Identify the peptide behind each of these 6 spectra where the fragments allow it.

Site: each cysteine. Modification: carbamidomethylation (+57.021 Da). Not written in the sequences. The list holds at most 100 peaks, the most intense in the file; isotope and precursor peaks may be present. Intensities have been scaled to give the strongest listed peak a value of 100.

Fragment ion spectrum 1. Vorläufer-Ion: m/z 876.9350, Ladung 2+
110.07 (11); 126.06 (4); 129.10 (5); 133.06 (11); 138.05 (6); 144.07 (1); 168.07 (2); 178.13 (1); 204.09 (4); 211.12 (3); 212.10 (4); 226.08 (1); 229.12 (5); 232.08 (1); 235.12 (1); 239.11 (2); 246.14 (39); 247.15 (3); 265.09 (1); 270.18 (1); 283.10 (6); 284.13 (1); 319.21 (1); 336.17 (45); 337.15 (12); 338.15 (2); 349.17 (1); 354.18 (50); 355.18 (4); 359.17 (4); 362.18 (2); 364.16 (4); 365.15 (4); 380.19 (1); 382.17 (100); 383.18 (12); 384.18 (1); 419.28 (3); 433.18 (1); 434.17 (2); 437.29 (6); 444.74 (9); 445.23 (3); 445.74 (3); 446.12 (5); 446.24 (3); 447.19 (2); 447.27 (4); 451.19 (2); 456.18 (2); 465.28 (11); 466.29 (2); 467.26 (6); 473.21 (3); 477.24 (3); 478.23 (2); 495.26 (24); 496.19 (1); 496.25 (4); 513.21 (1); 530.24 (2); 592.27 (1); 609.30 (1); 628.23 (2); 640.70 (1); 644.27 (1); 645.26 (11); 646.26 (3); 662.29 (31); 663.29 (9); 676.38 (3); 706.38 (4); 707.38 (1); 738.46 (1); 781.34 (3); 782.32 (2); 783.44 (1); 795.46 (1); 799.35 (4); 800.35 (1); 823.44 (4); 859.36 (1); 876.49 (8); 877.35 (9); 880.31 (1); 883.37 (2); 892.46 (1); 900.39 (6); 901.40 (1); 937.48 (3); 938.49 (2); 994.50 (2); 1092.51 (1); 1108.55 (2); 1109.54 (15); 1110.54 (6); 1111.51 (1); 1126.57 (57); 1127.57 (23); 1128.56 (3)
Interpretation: (+42.01)-WVSKVTANTISAPAPS(+79.97) isolated at M+2 (leaning, 80%) / (+42.01)-WVSKVTAN(+0.98)TISAPAPS(+79.97) isolated at M+1 (doubtful, 15%)
Either deamidation, or the instrument picked a heavier isotope.
Marked peaks for the leading candidate:
* 229.12 = b1
* 283.10 = y2
* 336.17 = y3-H2O
* 354.18 = y3
* 355.18 = y3 M+1
* 823.44 = y8
* 937.48 = y9
* 938.49 = y9 M+1
* 1109.54 = y11

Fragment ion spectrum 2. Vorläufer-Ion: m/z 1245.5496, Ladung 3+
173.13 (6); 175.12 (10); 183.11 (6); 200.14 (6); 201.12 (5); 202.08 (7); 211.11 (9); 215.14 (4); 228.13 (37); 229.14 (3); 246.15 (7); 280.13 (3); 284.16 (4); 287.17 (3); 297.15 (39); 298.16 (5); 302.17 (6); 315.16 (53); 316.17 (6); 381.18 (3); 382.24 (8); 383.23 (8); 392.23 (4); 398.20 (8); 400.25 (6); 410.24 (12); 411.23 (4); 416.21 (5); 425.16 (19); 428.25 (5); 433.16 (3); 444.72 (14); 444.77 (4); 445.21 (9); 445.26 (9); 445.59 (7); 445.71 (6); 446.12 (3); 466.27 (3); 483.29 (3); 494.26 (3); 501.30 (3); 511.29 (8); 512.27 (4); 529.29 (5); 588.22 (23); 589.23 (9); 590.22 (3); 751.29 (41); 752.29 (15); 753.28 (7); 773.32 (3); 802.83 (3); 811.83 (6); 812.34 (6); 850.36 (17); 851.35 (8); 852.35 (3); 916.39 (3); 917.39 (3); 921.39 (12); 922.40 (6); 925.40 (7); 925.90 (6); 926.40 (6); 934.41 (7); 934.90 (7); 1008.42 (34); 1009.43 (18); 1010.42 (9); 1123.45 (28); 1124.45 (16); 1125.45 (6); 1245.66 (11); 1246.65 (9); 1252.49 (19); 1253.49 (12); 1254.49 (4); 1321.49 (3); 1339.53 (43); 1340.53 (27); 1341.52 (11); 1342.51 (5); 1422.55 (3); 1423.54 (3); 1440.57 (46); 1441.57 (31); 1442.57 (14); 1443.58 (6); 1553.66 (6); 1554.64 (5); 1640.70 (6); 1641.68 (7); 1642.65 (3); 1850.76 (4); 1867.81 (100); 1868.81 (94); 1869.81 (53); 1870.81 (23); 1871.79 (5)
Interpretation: not identified

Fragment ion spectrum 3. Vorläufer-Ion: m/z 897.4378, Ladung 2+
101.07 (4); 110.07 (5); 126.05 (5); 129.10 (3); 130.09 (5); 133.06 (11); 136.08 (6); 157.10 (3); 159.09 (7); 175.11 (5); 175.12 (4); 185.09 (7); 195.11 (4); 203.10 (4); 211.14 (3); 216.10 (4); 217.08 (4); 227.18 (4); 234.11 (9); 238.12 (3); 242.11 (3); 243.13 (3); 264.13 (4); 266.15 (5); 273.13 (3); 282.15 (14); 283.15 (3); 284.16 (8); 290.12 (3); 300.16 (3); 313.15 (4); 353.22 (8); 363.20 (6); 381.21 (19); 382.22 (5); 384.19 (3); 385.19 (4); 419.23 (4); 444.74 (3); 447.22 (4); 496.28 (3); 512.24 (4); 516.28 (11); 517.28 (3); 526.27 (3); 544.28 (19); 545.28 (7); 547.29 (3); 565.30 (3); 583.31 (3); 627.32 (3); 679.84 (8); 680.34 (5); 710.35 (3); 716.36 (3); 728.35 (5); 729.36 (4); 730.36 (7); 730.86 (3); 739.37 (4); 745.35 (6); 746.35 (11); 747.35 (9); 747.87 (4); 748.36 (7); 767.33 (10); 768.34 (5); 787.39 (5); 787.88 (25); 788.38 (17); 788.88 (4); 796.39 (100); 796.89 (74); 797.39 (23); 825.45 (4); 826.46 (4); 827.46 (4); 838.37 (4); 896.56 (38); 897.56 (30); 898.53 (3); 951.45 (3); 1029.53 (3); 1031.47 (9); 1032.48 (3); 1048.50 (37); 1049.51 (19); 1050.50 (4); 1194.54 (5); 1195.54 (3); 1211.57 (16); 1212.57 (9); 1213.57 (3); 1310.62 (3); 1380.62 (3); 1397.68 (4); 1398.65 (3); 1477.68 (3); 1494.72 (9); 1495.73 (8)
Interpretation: no reliable match

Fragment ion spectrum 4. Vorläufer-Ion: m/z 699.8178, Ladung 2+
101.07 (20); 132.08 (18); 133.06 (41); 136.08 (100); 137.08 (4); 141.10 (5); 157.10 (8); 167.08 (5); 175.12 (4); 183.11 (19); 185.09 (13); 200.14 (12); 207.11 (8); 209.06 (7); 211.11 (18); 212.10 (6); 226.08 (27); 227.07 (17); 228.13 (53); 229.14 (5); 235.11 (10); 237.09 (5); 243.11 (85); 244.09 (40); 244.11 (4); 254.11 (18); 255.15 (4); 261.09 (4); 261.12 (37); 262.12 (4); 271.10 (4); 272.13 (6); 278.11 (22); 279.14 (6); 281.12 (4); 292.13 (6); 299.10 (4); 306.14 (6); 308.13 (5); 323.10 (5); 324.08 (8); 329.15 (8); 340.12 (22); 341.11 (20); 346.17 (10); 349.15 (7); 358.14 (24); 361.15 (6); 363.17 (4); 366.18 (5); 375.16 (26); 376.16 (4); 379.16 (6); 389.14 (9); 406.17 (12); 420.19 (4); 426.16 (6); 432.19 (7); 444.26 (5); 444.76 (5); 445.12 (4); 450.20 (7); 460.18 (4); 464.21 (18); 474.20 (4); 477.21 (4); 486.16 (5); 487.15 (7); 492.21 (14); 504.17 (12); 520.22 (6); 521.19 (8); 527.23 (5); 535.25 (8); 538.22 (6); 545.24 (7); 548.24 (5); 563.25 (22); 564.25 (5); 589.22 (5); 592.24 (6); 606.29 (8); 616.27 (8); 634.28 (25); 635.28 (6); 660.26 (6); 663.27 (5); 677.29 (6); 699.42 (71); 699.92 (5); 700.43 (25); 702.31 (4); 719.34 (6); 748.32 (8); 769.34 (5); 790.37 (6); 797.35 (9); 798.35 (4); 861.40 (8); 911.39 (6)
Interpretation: no confident match

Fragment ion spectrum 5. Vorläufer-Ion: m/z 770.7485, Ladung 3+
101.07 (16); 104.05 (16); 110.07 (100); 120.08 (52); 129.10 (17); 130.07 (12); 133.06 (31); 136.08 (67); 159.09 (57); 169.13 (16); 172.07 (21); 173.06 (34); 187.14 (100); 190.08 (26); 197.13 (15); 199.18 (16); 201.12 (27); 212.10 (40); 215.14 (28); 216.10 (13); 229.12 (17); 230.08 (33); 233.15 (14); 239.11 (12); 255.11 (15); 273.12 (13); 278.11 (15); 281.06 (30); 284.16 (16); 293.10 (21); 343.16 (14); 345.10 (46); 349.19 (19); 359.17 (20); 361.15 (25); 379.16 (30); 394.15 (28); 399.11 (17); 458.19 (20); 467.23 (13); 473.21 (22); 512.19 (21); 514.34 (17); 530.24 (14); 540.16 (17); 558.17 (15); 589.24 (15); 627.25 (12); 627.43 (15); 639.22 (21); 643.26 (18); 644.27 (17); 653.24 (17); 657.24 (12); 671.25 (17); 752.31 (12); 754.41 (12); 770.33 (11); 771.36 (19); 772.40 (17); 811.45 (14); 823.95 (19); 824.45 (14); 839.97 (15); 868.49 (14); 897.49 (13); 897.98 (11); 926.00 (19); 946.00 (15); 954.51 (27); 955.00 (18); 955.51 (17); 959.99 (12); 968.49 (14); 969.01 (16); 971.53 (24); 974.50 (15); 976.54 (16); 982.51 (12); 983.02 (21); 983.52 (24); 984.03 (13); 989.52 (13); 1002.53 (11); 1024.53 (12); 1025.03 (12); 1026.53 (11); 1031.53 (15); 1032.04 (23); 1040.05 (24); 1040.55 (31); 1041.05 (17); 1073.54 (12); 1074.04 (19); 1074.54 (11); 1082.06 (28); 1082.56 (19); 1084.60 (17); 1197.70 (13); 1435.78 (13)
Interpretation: KY(+79.97)IIM(+15.99)LIIIQDPKQPGNDI isolated at M+2 (confident, 98%)
Formula: C102H171N24O32PS
Marked peaks:
* 101.07 = a1
* 229.12 = y2-H2O
* 343.16 = y3-H2O
* 361.15 = y3
* 467.23 = b3-H2O
* 643.26 = y6
* 754.41 = y7-NH3
* 868.49 = y8
* 897.49 = b14^2
* 946.00 = b15^2
* 954.51 = b7-NH3
* 969.01 = y17^2
* 971.53 = b7
* 974.50 = b16^2
* 983.52 = y9
* 1031.53 = b17^2
* 1084.60 = b8
* 1197.70 = b9

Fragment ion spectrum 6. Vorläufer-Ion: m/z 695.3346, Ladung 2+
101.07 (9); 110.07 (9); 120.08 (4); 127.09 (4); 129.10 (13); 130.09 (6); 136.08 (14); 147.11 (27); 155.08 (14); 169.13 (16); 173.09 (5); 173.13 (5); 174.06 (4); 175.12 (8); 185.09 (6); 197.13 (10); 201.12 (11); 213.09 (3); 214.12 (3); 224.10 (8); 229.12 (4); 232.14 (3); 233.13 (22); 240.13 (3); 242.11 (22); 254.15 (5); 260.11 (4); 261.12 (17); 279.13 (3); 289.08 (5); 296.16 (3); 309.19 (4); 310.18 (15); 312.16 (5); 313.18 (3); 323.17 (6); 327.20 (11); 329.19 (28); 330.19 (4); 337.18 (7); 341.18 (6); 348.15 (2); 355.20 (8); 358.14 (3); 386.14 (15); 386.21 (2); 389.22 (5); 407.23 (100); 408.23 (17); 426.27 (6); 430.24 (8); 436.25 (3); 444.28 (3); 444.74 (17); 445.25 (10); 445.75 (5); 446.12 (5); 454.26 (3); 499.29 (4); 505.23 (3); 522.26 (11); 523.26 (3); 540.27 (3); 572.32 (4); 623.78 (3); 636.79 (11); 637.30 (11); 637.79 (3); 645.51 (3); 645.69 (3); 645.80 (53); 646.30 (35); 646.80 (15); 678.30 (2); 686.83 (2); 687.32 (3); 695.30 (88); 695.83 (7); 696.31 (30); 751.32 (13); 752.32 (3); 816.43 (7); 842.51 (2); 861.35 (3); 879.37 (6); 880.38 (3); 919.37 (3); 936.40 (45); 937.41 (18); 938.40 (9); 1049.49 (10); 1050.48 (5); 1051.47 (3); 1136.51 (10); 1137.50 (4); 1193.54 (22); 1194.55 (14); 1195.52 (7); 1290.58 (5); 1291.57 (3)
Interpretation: T(+79.97)RDGQKPHELK isolated at M+1 (confident, 98%)
Formula: C55H94N19O21P
Marked peaks:
* 110.07 = H immonium
* 129.10 = y1-H2O
* 147.11 = y1
* 240.13 = b2-H3PO4
* 242.11 = y2-H2O
* 260.11 = y2
* 310.18 = a2
* 355.20 = b3-H3PO4
* 389.22 = y3
* 540.27 = b5-H3PO4
* 645.80 = parent-H3PO4^2
* 751.32 = y6
* 752.32 = y6 M+1
* 861.35 = y7-H2O
* 879.37 = y7
* 880.38 = y7 M+1
* 919.37 = y8-NH3
* 936.40 = y8
* 937.41 = y8 M+1

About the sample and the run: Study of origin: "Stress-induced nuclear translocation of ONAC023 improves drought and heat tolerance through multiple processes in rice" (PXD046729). The sample was prepared from Oryza sativa. The study asks how the rice NAC transcription factor ONAC023 is moved into the nucleus under drought and heat stress. Anti-FLAG immunoprecipitation followed by mass spectrometry was done on seedlings of a line overexpressing FLAG-tagged ONAC023 and on wild-type seedlings, after drought or heat stress, in two repeats, to find interacting proteins. Experimental condition: strain: Zhonghua 11 (japonica); material: seedlings; extract: anti-FLAG immunoprecipitation, in-gel trypsin digest. Instrument: LTQ Orbitrap Velos. Fragment m/z values are accurate only to about 0.5.